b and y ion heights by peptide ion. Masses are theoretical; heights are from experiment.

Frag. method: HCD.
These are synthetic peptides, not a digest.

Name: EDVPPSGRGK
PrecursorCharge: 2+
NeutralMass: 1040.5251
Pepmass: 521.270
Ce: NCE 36
peaks:
- mz: 147.1128
  intensity: 52
  label: "y1"
- mz: 245.0768
  intensity: 506
  label: "b2"
- mz: 301.1745
  intensity: 214
  label: "y6 2+"
- mz: 349.7008
  intensity: 1000
  label: "y7 2+"
- mz: 504.2889
  intensity: 73
  label: "y5"
- mz: 601.3416
  intensity: 671
  label: "y6"
- mz: 698.3944
  intensity: 902
  label: "y7"

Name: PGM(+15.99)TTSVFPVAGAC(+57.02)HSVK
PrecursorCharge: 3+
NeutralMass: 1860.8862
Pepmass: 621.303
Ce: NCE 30
peaks:
- mz: 147.1128
  intensity: 140
  label: "y1"
- mz: 155.0815
  intensity: 130
  label: "b2"
- mz: 246.1812
  intensity: 31
  label: "y2"
- mz: 302.1169
  intensity: 138
  label: "b3"
- mz: 333.2133
  intensity: 48
  label: "y3"
- mz: 351.1736
  intensity: 32
  label: "y6 2+"
- mz: 379.6843
  intensity: 76
  label: "y7 2+"
- mz: 403.1646
  intensity: 96
  label: "b4"
- mz: 415.2029
  intensity: 222
  label: "y8 2+"
- mz: 464.7371
  intensity: 31
  label: "y9 2+"
- mz: 470.2722
  intensity: 55
  label: "y4"
- mz: 504.2122
  intensity: 81
  label: "b5"
- mz: 513.2635
  intensity: 1000
  label: "y10 2+"
- mz: 586.7977
  intensity: 259
  label: "y11 2+"
- mz: 591.2443
  intensity: 124
  label: "b6"
- mz: 630.3028
  intensity: 105
  label: "y5"
- mz: 690.3127
  intensity: 469
  label: "b7"
- mz: 701.3399
  intensity: 101
  label: "y6"
- mz: 730.3718
  intensity: 64
  label: "y14 2+"
- mz: 758.3614
  intensity: 555
  label: "y7"
- mz: 780.8956
  intensity: 48
  label: "y15 2+"
- mz: 829.3985
  intensity: 847
  label: "y8"
- mz: 837.3811
  intensity: 554
  label: "b8"
- mz: 882.9240
  intensity: 70
  label: "y17 2+"
- mz: 928.4669
  intensity: 261
  label: "y9"
- mz: 1025.5197
  intensity: 630
  label: "y10"
- mz: 1033.5023
  intensity: 49
  label: "b10"
- mz: 1172.5881
  intensity: 39
  label: "y11"

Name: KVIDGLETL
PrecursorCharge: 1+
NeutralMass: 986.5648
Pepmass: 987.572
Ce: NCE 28
peaks:
- mz: 341.2547
  intensity: 208
  label: "b3"
- mz: 456.2816
  intensity: 1000
  label: "b4"
- mz: 513.3031
  intensity: 139
  label: "b5"
- mz: 626.3872
  intensity: 664
  label: "b6"
- mz: 755.4298
  intensity: 699
  label: "b7"
- mz: 760.4087
  intensity: 163
  label: "y7"
- mz: 856.4775
  intensity: 564
  label: "b8"

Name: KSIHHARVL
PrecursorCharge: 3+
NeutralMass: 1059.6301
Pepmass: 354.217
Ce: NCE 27
peaks:
- mz: 298.1874
  intensity: 995
  label: "y5 2+"
- mz: 366.7168
  intensity: 1000
  label: "y6 2+"
- mz: 387.2714
  intensity: 72
  label: "y3"
- mz: 423.2589
  intensity: 113
  label: "y7 2+"
- mz: 458.3085
  intensity: 832
  label: "y4"
- mz: 466.2773
  intensity: 86
  label: "b4"
- mz: 466.7749
  intensity: 901
  label: "y8 2+"
- mz: 595.3674
  intensity: 923
  label: "y5"
- mz: 732.4264
  intensity: 331
  label: "y6"